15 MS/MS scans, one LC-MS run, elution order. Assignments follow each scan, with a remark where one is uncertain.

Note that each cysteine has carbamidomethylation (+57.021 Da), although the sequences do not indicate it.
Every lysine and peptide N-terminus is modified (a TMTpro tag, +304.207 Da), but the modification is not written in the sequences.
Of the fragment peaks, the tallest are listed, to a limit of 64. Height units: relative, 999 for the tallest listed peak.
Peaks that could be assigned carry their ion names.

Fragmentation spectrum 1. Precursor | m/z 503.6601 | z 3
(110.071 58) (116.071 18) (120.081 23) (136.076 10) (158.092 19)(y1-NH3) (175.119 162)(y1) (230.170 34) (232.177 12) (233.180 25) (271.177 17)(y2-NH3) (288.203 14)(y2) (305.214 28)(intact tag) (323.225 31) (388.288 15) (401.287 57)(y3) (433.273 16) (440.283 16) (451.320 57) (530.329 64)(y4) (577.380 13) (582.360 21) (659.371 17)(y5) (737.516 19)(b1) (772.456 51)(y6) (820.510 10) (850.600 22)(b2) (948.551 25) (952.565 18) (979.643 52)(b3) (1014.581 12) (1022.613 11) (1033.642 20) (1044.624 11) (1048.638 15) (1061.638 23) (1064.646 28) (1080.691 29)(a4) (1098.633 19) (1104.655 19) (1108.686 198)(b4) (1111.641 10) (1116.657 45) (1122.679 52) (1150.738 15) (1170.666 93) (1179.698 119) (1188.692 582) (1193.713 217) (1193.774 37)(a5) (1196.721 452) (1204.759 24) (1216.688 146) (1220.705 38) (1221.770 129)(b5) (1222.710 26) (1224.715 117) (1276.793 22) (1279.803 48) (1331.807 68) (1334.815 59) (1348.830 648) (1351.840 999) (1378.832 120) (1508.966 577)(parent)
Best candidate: KLEEIIR
Probability: 75%
Also possible: KLEELIR - 10%; KLEEILR - 10%

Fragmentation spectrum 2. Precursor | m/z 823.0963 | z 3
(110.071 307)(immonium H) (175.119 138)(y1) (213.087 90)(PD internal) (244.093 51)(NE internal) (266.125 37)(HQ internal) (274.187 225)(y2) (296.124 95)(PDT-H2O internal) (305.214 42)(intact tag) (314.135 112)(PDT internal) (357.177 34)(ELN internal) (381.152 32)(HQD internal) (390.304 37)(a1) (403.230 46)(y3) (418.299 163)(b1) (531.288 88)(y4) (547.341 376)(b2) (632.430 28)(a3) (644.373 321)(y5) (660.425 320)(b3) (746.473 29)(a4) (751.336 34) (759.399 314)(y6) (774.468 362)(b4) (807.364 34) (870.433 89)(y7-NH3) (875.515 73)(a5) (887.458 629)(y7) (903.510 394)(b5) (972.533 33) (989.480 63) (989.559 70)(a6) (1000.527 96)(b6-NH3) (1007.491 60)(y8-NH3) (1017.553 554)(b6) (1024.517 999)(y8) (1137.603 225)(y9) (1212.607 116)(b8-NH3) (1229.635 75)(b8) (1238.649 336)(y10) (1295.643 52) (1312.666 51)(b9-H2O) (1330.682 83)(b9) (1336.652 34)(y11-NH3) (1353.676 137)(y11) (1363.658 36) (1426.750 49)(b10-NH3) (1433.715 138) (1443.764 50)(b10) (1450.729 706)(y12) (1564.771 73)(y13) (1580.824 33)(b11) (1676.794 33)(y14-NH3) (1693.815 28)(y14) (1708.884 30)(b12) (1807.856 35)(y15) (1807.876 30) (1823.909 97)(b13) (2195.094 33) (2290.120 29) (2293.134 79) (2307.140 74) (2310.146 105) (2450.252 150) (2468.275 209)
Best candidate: LELNENPDTLHQDIQEVR
Probability: 99%
Also possible: none close
Molecular formula: C99[13C]7H172N28[15N]2O37 | Precursor error: -0.2 ppm | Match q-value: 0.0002

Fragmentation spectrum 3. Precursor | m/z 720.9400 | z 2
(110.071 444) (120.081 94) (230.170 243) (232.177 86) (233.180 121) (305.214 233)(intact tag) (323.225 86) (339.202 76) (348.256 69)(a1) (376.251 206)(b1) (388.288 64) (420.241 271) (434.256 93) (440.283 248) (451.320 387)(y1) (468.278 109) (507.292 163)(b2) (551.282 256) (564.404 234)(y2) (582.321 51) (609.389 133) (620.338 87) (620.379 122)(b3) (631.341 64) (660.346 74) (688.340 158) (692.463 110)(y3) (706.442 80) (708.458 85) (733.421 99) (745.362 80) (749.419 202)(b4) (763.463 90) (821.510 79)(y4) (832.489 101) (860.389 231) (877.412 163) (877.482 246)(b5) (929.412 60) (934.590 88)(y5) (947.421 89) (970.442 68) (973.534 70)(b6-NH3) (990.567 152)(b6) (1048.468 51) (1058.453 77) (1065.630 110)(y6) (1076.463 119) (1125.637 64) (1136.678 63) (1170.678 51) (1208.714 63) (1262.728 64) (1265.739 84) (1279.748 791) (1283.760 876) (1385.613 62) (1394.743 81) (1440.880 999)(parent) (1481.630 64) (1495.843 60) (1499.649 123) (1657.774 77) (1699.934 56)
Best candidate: AMLEQLK
Probability: 99%
Also possible: none close
Molecular formula: C52[13C]14H115N11[15N]4O17S | Precursor error: -0.9 ppm | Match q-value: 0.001

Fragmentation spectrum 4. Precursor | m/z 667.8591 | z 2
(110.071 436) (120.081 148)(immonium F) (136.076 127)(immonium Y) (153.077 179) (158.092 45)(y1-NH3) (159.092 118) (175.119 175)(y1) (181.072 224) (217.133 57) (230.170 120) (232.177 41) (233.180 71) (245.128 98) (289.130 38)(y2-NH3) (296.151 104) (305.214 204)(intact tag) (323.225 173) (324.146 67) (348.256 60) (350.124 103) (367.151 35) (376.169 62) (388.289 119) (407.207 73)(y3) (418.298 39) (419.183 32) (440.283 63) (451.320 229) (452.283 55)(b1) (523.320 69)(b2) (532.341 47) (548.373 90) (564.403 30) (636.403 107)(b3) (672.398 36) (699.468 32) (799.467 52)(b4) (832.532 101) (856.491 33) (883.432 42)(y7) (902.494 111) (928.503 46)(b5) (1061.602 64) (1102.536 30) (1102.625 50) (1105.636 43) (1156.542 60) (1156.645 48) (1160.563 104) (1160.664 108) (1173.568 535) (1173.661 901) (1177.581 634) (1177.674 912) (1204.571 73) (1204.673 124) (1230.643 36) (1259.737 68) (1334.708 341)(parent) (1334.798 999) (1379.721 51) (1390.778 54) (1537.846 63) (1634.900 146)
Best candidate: FAIYETMR
Probability: 90%
Also possible: none close
Molecular formula: C55[13C]7H96N12[15N]2O16S | Precursor error: +0.9 ppm | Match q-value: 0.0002 | From protein: Mitochondrial dicarboxylate carrier (Slc25a10, O89035) | Protein positions: 78-85 | Species: Rattus norvegicus

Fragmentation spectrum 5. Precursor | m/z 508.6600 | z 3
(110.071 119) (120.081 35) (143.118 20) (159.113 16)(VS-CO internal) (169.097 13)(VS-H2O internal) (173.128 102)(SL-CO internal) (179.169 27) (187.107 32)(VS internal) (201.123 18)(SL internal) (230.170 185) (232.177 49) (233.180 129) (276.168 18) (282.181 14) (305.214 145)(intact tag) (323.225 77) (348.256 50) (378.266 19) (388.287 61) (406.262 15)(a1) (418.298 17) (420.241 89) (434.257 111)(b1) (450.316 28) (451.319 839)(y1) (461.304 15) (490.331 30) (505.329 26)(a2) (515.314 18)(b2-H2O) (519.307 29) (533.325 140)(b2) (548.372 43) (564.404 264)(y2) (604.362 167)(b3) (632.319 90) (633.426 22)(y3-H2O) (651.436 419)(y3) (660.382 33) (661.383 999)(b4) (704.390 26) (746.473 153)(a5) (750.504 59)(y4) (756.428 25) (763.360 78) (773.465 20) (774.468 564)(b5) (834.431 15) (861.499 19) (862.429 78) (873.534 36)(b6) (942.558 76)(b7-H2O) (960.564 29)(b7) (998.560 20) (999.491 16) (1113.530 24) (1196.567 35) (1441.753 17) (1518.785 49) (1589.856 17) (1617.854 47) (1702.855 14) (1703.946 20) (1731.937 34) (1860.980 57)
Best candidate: EVAGLVSLK
Probability: 99%
Also possible: none close
Molecular formula: C57[13C]14H124N12[15N]4O19 | Precursor error: +0.1 ppm | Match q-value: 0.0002 | From protein: Large ribosomal subunit protein uL11m (Mrpl11, Q5XIE3) | Protein positions: 107-115 | Species: Rattus norvegicus

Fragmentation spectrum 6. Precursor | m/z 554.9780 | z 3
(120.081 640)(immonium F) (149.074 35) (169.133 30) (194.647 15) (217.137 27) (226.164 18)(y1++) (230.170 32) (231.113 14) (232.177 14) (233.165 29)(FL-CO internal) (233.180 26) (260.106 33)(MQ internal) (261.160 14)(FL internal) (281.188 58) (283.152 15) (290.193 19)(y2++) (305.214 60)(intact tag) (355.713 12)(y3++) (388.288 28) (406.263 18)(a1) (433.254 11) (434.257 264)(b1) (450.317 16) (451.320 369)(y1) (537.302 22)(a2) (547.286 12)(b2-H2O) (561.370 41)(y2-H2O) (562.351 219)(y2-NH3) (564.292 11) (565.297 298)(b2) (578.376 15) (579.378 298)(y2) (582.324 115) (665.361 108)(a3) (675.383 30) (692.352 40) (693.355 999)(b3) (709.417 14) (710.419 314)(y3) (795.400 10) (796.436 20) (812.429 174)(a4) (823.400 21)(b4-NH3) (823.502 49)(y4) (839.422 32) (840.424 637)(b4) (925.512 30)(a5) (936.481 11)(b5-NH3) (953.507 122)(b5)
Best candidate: EMQFLMQK
Probability: 99%
Also possible: none close
Molecular formula: C62[13C]14H125N13[15N]4O19S2 | Precursor error: -0.5 ppm | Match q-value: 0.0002

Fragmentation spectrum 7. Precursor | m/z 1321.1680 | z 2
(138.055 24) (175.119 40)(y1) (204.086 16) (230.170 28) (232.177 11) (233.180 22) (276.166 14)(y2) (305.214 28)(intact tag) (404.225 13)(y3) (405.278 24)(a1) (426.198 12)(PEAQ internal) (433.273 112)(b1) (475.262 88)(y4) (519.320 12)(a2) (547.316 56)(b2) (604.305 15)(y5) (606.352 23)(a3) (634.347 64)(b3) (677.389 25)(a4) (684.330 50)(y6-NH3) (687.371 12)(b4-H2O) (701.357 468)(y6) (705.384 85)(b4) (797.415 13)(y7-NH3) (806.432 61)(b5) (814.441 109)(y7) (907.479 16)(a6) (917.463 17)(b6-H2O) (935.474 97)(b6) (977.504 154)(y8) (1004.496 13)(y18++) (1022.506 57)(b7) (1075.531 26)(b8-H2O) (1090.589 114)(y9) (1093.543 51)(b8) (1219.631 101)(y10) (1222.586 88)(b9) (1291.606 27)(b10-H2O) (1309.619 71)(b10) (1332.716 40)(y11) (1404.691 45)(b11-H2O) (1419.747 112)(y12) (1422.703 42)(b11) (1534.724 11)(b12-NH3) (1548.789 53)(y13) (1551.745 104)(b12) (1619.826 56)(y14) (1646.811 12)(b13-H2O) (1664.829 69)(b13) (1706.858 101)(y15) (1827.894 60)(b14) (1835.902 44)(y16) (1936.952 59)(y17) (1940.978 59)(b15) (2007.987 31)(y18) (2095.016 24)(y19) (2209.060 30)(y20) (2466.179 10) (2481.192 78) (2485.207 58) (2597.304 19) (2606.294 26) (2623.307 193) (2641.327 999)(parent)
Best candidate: QNSATESAESIEIYIPEAQTR
Probability: 99%
Also possible: none close
Molecular formula: C106[13C]7H182N28[15N]2O42 | Precursor error: +0.4 ppm | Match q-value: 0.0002 | From protein: Disks large-associated protein 1 (Dlgap1, P97836) | Protein positions: 971-991 | Species: Rattus norvegicus

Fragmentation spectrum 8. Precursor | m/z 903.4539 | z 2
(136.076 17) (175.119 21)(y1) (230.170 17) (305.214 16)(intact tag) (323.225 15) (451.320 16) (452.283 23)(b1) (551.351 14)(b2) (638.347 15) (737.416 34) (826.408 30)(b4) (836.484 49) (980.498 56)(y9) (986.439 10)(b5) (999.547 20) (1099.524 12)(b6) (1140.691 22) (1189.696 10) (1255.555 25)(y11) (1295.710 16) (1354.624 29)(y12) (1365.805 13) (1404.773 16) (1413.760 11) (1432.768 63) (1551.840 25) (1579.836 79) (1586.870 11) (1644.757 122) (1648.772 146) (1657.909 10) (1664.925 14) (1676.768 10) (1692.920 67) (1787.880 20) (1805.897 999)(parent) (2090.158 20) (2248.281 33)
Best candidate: FVCDCIGTGFLGR
Probability: 90%
Also possible: none close
Molecular formula: C73[13C]7H125N19[15N]2O22S2 | Precursor error: +0.4 ppm | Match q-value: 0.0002

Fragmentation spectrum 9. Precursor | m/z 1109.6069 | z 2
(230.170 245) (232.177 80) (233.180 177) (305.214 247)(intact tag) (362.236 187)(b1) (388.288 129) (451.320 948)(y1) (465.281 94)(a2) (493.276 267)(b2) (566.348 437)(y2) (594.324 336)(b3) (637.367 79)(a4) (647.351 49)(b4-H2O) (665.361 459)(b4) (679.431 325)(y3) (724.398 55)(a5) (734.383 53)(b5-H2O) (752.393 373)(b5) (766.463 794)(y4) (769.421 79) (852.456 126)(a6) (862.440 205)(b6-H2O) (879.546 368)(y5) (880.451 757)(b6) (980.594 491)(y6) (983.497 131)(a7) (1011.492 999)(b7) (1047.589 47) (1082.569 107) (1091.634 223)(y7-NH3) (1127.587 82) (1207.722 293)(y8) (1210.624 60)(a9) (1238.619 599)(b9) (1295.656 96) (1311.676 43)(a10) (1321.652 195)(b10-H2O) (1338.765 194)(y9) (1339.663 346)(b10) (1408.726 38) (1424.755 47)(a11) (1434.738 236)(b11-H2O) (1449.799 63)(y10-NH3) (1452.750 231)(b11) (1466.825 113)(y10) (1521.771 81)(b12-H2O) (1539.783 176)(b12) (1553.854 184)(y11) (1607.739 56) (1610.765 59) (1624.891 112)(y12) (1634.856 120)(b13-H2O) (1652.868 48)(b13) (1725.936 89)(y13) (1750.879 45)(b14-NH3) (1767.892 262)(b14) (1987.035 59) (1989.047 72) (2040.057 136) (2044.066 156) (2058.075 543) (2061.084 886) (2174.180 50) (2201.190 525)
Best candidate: GMTASQMVQTLSLDK
Probability: 99%
Also possible: none close
Molecular formula: C82[13C]14H166N20[15N]4O30S2 | Precursor error: -0.1 ppm | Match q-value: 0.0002 | From protein: Serpin B6 (Serpinb6a, A0ABK0LM84) | Protein positions: 111-125 | Species: Rattus norvegicus

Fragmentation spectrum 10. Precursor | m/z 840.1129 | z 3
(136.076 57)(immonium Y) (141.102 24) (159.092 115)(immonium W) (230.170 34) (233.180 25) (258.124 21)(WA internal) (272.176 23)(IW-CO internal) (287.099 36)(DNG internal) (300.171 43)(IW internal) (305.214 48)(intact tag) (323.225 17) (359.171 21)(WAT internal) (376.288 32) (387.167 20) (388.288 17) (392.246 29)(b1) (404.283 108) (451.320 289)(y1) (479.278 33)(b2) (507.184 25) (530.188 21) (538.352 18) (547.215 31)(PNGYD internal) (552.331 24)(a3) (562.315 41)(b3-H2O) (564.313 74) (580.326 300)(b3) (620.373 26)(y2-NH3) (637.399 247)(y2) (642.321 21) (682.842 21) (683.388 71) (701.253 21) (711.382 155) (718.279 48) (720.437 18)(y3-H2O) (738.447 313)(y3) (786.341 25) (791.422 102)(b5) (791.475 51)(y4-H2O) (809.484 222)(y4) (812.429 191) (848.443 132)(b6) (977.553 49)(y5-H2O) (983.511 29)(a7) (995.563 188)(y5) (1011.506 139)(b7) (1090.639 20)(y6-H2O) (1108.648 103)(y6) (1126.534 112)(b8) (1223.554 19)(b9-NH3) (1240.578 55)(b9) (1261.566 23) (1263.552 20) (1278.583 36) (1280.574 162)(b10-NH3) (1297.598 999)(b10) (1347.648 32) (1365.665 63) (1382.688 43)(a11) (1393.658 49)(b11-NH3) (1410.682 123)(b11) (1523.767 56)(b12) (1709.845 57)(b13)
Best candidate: SSTPNGYDNGIIWATWK
Probability: 99%
Also possible: none close
Molecular formula: C103[13C]14H174N24[15N]4O33 | Precursor error: +0.8 ppm | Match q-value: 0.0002 | From protein: Fibrinogen gamma chain (Fgg, P02680) | Protein positions: 383-399 | Species: Rattus norvegicus

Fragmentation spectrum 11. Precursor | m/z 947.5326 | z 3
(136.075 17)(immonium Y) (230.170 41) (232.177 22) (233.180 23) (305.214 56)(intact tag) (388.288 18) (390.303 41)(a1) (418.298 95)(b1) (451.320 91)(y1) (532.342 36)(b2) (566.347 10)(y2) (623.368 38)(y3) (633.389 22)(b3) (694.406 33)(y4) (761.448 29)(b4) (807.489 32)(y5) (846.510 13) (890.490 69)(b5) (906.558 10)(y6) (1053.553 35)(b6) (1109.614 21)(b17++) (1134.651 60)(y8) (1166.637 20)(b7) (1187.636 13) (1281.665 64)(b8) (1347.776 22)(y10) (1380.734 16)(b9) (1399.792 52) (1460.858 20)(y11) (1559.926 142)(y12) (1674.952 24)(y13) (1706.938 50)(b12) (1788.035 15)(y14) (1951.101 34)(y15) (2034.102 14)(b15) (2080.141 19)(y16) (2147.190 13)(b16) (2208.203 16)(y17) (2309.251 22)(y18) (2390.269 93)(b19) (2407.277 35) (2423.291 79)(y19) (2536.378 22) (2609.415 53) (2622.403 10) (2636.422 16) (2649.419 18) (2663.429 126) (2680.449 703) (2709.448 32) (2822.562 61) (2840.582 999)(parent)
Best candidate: INTQEYLDVLGRPMVLAGDK
Probability: 99%
Also possible: none close
Molecular formula: C114[13C]14H212N28[15N]4O37S | Precursor error: -0.1 ppm | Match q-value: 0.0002 | From protein: Voltage-dependent calcium channel subunit alpha-2/delta-1 (Cacna2d1, P54290) | Protein positions: 420-439 | Species: Rattus norvegicus

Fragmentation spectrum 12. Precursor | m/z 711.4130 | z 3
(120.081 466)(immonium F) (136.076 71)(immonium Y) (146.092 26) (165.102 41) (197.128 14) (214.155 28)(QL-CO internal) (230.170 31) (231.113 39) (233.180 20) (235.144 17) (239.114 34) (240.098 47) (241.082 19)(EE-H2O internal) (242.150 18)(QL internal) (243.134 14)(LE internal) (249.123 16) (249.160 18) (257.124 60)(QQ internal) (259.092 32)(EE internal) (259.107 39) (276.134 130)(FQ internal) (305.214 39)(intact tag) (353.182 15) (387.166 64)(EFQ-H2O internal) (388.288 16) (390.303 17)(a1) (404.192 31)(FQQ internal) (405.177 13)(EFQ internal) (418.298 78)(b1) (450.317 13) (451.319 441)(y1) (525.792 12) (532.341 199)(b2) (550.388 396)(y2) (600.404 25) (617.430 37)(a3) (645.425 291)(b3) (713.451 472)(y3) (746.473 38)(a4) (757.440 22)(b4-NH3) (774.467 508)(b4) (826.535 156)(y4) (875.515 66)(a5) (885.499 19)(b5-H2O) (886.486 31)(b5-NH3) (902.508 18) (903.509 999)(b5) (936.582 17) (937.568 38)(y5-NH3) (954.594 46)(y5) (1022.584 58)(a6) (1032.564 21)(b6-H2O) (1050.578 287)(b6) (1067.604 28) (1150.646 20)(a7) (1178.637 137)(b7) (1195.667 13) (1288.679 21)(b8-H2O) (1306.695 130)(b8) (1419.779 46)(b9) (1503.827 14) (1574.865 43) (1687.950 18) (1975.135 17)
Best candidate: LNLEEFQQLYVK
Probability: 99%
Also possible: none close
Molecular formula: C87[13C]14H160N18[15N]4O27 | Precursor error: -0.1 ppm | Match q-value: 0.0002 | From protein: Visinin-like protein 1 (Vsnl1, P62762) | Protein positions: 43-54 | Species: Rattus norvegicus

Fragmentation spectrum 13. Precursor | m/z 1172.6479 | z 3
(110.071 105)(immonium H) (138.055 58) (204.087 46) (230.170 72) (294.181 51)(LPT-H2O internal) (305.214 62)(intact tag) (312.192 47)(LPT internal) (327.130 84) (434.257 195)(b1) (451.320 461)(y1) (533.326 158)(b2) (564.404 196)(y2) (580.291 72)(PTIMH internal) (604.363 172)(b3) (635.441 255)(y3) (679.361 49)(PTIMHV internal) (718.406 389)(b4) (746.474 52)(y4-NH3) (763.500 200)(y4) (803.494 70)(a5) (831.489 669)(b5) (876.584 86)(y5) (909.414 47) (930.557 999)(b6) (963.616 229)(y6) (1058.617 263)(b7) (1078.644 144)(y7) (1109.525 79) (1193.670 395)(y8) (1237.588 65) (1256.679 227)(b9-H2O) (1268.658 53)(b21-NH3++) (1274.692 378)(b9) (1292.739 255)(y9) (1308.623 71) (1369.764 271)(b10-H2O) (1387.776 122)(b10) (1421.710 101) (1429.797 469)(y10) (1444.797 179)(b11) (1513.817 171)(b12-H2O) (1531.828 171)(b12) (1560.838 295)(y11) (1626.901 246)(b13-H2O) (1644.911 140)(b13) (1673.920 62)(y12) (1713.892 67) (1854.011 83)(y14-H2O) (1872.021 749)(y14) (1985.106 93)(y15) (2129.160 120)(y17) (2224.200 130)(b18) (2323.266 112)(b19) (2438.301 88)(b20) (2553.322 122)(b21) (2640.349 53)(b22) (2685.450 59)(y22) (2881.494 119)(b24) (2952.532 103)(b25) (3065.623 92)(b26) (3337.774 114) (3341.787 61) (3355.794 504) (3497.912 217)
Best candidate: EVANLVQDTLGSLPTIMHVDDSLQAIK
Probability: 99%
Also possible: none close
Molecular formula: C142[13C]14H261N35[15N]4O49S | Precursor error: +0.5 ppm | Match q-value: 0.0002 | From protein: Dedicator of cytokinesis protein 4 (Dock4, A0A8I5ZNR8) | Protein positions: 782-808 | Species: Rattus norvegicus

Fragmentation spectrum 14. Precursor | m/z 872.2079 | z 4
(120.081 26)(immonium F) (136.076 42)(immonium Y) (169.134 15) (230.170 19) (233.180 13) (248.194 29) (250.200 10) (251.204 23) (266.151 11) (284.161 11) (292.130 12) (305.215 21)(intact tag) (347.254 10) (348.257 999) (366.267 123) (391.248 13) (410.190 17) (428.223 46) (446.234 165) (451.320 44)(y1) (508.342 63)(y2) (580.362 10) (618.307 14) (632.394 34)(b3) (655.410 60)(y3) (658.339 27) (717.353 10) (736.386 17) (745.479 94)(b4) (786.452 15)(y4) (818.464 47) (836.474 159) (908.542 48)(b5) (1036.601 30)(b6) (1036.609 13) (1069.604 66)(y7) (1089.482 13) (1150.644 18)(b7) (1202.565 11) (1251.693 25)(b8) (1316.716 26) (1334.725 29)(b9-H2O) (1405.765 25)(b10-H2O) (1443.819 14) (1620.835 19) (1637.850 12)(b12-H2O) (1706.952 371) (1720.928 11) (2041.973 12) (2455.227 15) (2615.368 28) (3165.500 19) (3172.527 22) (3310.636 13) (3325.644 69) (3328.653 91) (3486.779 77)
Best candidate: VDLIYQNTTAMTIYENLEPVSMFGK
Probability: 90%
Also possible: none close
Molecular formula: C145[13C]14H251N31[15N]4O47S2 | Precursor error: -2.7 ppm | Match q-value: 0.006 | From protein: protein-tyrosine-phosphatase (Ptprj, A0A0G2JXZ9) | Protein positions: 1323-1347 | Species: Rattus norvegicus

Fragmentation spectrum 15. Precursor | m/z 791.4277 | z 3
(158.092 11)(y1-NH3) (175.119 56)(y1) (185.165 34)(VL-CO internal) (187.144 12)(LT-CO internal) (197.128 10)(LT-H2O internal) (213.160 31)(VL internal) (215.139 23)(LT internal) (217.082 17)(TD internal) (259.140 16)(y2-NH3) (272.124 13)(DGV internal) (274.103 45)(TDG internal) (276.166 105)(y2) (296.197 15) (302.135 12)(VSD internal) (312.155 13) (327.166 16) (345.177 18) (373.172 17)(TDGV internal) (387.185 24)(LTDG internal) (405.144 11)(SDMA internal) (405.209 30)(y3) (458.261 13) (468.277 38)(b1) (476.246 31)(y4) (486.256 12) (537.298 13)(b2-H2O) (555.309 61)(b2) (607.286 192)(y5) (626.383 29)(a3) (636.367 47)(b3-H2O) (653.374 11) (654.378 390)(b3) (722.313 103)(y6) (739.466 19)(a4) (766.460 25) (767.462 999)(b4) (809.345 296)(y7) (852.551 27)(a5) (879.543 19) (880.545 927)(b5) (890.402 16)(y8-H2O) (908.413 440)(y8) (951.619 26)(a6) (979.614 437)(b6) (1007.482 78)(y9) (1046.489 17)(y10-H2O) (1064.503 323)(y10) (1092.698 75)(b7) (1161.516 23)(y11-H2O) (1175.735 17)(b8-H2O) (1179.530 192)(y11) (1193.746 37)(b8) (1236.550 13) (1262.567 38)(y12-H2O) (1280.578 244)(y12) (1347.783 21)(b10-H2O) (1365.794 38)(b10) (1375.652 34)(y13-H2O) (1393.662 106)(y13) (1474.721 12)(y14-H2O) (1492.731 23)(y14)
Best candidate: YSVLLVLTDGVVSDMAETR
Probability: 99%
Also possible: none close
Molecular formula: C98[13C]7H175N23[15N]2O34S | Precursor error: -0.7 ppm | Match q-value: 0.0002 | From protein: Copine-6 (Cpne6, A6KH05) | Protein positions: 435-453 | Species: Rattus norvegicus

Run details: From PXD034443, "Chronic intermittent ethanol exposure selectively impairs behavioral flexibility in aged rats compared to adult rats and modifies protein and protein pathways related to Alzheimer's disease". Organism of origin: Rattus norvegicus. Recorded for this sample: material: hippocampus; time: aged (70 weeks old at start); tmt mix: ethanol gavage and water gavage rats; fraction: 11. Digest: trypsin. The instrument in this experiment was Q Exactive HF.